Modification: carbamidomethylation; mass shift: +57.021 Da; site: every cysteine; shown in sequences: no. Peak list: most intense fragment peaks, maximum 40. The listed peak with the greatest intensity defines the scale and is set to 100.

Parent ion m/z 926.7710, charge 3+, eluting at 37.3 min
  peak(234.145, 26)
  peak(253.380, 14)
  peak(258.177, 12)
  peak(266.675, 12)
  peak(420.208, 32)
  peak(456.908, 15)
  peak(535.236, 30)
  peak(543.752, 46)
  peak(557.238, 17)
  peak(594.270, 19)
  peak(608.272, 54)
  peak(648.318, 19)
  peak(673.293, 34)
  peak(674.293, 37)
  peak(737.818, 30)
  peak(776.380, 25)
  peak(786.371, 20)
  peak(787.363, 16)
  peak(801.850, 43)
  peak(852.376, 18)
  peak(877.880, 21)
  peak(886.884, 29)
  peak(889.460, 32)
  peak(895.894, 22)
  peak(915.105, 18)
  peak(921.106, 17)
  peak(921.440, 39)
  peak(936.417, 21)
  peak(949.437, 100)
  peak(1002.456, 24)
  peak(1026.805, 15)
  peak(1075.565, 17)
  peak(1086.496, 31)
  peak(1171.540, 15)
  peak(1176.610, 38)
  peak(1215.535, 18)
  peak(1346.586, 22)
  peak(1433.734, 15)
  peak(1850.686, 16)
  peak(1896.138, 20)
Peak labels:
y2 +SK: 234.145
y4 +GE: 420.208
y5 +D: 535.236
y6 +L: 648.318
y7 +Q: 776.380
y8 +I: 889.460
y10 +SV: 1075.565
y11 +T: 1176.610
b6: 673.293
b7 +L: 786.371
b8 +Y: 949.437
b9 +H: 1086.496
b9++: 543.752
b10 +E: 1215.535
b10++: 608.272
b11 +M: 1346.586
b12++ +Q: 737.818
b13++ +Q: 801.850
b14++ +T: 852.376
b15++ +S: 895.894
b15-H2O++: 886.884
b16-H2O++: 936.417
b20-NH3++: 1171.540
a8: 921.440
parent-NH3+++: 921.106
Plausible peptides:
  TREGNDLYHEMQQTSVIQLDGESK [99%]
Chemical formula: C115H184N34O44S
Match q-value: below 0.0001
Protein match: ATP synthase subunit beta (CTHT_0006240, G0RYC9)
Position in protein: 233-256
Measured neutral mass: 2777.291 Da
Order not shown by the fragments: T1-D6, G21-E22, S23-K24

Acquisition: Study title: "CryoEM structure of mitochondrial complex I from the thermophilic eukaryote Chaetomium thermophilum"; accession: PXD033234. The sample was taken from Thermochaetoides thermophila. Purified complex I reduced with TCEP, alkylated with IAA, digested on S-Trap, C18 desalted; nanoLC on 50 cm C18 column, 45 min gradient, Orbitrap Fusion Lumos data-dependent HCD. Experimental condition: material: purified mitochondrial complex I. Proteolytic enzyme: trypsin. The measurements used Orbitrap Fusion Lumos as the mass spectrometer and HCD for fragmentation.